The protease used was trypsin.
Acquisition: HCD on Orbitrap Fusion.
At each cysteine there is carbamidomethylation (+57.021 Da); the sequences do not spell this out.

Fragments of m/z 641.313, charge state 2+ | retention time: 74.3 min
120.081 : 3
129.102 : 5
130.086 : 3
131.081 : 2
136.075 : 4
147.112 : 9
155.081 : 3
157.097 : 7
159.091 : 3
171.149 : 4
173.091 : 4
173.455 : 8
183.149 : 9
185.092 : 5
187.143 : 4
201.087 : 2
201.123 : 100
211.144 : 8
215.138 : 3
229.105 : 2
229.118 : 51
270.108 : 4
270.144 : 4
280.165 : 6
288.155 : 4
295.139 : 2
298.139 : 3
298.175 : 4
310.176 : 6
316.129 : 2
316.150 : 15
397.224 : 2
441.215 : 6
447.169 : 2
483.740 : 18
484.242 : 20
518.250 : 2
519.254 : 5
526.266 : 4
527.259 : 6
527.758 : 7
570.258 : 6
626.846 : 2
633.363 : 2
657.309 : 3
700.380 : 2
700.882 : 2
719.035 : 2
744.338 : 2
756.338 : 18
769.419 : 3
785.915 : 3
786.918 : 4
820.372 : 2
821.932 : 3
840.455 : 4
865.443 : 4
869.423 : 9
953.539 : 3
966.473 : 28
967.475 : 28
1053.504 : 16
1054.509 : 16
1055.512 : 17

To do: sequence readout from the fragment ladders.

The precursor, m/z 641.313 with charge state 2+, has neutral mass 1280.611 Da.

y series, read from the C-terminus, starting from water plus a proton (19.018):
y1 147.112: +128.094 = K
y2 310.176: +163.064 = Y
y3 441.215: +131.039 = M
y4 570.258: +129.043 = E
y5 756.338: +186.080 = W
y6 869.423: +113.085 = L/I
y7 966.473: +97.050 = P
y8 1053.504: +87.031 = S
Final y -> MH+: 228.11 = perhaps D + L/I, or E + V (order unknown)

Take a proton (1.007) as the start and read the b series from the N-terminus:
b2 229.118: +228.111 = perhaps D + L/I, or E + V, or M + P (order unknown)
b3 316.150: +87.032 = S

So far the sequence reads [228.111 Da]SPLWEMYK, with masses in place of the unread parts. Leu and Ile weigh the same, so both are written L.

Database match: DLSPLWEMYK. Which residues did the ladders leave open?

DL weighs 228.111, for the gap of 228.111.
Calculated mass 1280.611 Da; observed 1280.611 Da.

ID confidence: firm, 99%
Explained peaks: 201.123 (a2) | 229.118 (b2) | 967.475 (y7 isotope) | 966.473 (y7) | 484.242 (y7++ isotope) | 483.740 (y7++) | 756.338 (y5) | 1055.512 (y8 2nd isotope) | 1054.509 (y8 isotope) | 1053.504 (y8) | 316.150 (b3) | 183.149 (int PL-CO) | 147.112 (y1) | 869.423 (y6) | 211.144 (int PL) | 527.758 (y8++ isotope) | 157.097 (int SP-CO) | 570.258 (y4) | 310.176 (y2) | 441.215 (y3) | 280.165 (int LSP-H2O) | 527.259 (y8++) | 129.102 (y1-H2O) | 185.092 (int SP) | 526.266 (int PLWE) | 136.075 (imm(Y)) | 298.175 (int LSP) | 288.155 (a3) | 130.086 (y1-NH3) | 657.309 (int PLWEM) | 159.091 (imm(W)) | 298.139 (b3-H2O) | 447.169 (int WEM) | 518.250 (y8-H2O++) | 316.129 (int WE) | 820.372 (int PLWEMY) | 397.224 (int PLW)